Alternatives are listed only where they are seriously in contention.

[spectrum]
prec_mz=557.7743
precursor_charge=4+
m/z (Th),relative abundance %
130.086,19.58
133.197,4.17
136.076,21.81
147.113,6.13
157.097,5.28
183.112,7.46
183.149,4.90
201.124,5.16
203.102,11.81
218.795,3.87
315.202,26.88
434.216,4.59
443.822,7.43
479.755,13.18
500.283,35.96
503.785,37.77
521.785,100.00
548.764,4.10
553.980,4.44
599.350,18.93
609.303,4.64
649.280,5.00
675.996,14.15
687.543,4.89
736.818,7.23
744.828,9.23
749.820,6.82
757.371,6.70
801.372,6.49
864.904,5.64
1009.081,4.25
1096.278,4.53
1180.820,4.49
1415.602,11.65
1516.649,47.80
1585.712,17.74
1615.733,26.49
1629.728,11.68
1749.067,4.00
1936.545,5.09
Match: TTPSIIAYTQDGETLVGQPAK, carrying a calcium ion in place of two protons (+37.947 Da) at an undetermined site (confidence 40%)
Observed mass: 2227.068 Da
Peak labels: b14 1516.65; y5 500.28; y3 315.20; y15 1615.73; Y immonium 136.08; y1-NH3 130.09; y6 599.35; b2 203.10; b15 1629.73; b13 1415.60; y1 147.11; y16^2+ 864.90; internal VG 157.10; y2-NH3 201.12

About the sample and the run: The protein sample was treated with trypsin for digestion. MS instrument: Orbitrap Fusion Lumos. Charge deconvolution was applied to those fragments whose charge was readable.